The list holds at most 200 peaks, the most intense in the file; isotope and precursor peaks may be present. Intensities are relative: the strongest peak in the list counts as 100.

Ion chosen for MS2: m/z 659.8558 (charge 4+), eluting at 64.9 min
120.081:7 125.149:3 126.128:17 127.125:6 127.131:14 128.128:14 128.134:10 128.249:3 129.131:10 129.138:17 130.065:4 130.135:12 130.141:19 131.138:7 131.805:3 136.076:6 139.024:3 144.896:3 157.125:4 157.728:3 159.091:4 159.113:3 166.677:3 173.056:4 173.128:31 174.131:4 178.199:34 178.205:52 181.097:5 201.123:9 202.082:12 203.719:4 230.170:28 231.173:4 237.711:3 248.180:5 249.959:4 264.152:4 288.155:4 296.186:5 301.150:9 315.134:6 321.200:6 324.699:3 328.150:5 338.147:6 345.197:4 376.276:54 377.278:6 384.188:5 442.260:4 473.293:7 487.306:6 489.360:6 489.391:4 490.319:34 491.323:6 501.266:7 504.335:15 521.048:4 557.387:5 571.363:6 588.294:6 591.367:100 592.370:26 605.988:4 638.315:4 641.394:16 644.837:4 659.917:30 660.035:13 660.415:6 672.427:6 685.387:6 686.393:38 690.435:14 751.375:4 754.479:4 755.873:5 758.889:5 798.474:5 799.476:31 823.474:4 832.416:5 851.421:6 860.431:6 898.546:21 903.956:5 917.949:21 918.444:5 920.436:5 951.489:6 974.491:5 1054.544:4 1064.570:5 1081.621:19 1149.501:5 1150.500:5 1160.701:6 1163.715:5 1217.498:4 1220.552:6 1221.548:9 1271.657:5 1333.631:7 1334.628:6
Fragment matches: 126.128 tag reporter; 127.125 tag reporter; 127.131 tag reporter; 128.128 tag reporter; 128.134 tag reporter; 129.131 tag reporter; 129.138 tag reporter; 130.135 tag reporter; 130.141 tag reporter; 131.138 tag reporter; 159.091 Imm-W; 173.128 a2; 174.131 a2 isotope; 201.123 b2; 230.170 intact tag; 231.173 intact tag isotope; 288.155 b3; 296.186 y3^2+; 301.150 int. SNV; 338.147 int. AHE; 376.276 y1; 377.278 y1 isotope; 384.188 b4-H2O; 473.293 y2-NH3; 490.319 y2; 491.323 y2 isotope; 501.266 b5; 591.367 y3; 592.370 y3 isotope; 644.837 b12^2+; 672.427 y4-H2O; 685.387 b7; 690.435 y4; 851.421 b16-H2O^2+; 860.431 b16^2+; 951.489 b9; 1064.570 b10
Assignment: SLSNVIAHEISHSWTGNLVTNK(tmt), probability 99%
Modifications: a TMT 6/10/11-plex tag on K22; Calculated monoisotopic mass: 2635.3921 Da; Error: +0.8 ppm; Matched intensity: 48%; Bonds covered: 12 of 21; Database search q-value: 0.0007; From protein: Leukotriene A-4 hydrolase (Lta4h, P24527); Observed mass: 2635.394 Da; Order not shown by the fragments: S1-L2, N4-V5, I6-A7, H8-E9, S11-H12, S13-G16, N17-L18

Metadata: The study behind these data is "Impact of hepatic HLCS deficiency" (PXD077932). Organism of origin: Mus musculus. Sample details: run type: fraction series; material: liver; genotype: Hlcs floxed; time: 24 h fasted; tmt mix: eGFP-injected control and iCre-injected Hlcs liver knockout; fraction: 7. Digestion of the proteins employed trypsin. Instrument used: Orbitrap Fusion Lumos. Fragmentation used: HCD.